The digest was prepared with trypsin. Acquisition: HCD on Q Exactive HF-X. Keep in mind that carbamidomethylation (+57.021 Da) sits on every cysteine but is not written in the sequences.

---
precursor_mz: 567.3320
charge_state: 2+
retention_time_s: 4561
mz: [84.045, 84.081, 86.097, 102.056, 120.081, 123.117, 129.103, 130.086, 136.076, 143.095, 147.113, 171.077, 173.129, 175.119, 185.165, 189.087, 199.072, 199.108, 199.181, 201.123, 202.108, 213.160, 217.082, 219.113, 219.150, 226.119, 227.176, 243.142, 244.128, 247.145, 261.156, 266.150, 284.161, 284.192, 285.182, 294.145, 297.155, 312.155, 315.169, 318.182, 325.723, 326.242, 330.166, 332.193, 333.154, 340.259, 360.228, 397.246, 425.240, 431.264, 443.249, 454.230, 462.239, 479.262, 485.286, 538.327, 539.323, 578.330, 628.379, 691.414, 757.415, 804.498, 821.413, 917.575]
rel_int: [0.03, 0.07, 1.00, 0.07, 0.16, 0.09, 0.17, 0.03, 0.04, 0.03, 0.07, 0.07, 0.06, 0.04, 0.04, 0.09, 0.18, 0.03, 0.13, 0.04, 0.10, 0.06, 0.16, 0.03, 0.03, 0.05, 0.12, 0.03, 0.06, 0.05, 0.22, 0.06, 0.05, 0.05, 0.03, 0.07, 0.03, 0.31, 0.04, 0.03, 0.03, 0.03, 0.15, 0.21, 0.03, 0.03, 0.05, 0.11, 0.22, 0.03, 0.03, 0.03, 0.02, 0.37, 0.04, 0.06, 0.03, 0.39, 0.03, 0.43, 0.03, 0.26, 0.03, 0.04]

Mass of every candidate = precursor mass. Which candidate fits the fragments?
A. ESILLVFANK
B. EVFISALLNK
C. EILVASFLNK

Best fit: A
The number of matched b and y ions is 11 for A, 2 for B and 2 for C.

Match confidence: firm
Peak annotations: 84.045 = immonium E-H2O, 84.081 = immonium K-NH3, 86.097 = immonium L/I, 102.056 = a1, 120.081 = immonium F, 129.103 = y1-H2O, 130.086 = y1-NH3, 147.113 = y1, 173.129 = int(SI-CO), 185.165 = int(LV-CO), 189.087 = a2, 199.072 = b2-H2O, 199.181 = int(IL-CO), 201.123 = int(SI), 213.160 = int(LV), 217.082 = b2, 219.113 = int(FA), 219.150 = int(VF-CO), 227.176 = int(IL), 244.128 = y2-NH3, 247.145 = int(VF), 261.156 = y2, 312.155 = b3-H2O, 315.169 = y3-NH3, 318.182 = int(VFA), 326.242 = int(LLV), 330.166 = b3, 332.193 = y3, 333.154 = int(FAN), 340.259 = int(ILL), 360.228 = int(LVF), 425.240 = b4-H2O, 431.264 = int(LVFA), 443.249 = b4, 462.239 = y4-NH3, 479.262 = y4, 538.327 = b5-H2O, 578.330 = y5, 691.414 = y6, 804.498 = y7, 917.575 = y8